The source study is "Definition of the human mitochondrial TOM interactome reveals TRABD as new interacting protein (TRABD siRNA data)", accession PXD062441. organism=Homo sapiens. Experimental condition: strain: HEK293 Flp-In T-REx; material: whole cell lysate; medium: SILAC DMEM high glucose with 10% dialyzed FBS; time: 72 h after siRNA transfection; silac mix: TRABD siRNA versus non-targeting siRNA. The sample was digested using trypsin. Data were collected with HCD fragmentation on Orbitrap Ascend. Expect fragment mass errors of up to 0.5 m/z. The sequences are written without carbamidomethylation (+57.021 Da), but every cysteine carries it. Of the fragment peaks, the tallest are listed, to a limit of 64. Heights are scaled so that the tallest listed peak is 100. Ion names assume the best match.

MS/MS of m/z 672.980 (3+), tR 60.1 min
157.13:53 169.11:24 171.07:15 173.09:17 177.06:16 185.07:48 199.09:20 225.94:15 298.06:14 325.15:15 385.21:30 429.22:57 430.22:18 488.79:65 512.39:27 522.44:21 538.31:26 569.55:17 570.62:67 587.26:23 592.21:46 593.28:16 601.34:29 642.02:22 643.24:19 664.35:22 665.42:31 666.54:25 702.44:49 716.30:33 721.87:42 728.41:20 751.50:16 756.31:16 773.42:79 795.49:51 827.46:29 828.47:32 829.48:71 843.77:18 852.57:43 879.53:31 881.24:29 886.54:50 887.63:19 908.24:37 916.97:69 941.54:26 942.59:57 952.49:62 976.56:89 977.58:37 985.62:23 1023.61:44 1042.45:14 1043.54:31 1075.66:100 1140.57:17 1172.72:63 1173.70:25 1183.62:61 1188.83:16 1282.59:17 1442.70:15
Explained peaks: 157.13: a2 | 185.07: y1 or b2 | 429.22: y3 | 430.22: y3 isotope | 488.79: b8-H2O++ | 512.39: y9++ | 592.21: y10++ | 601.34: y5 | 642.02: y11++ | 702.44: y6 | 721.87: y12++ | 728.41: b13-H2O++ | 756.31: y7-NH3 | 773.42: y7 | 852.57: y14++ | 886.54: y8 | 887.63: y8 isotope | 916.97: y15++ or b16++ | 952.49: y16++ | 1023.61: y9 | 1183.62: y10 | 1282.59: y11 | 1442.70: y12
Candidate sequences:
  LAENFCVCHLATGDMLR[+10.0083], near certain, 99%
Modified residues: a heavy SILAC label on R17
Elemental formula: C78[13C]6H135N21[15N]4O26S3
Calculated mass: 2015.9255 Da
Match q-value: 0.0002
Protein match: Adenylate kinase 2, mitochondrial (AK2, P54819)
Residues: 35-51
Observed mass: 2015.918 Da
Residues the ladder does not order: A2-E3, N4-F5, G13-D14, M15-R17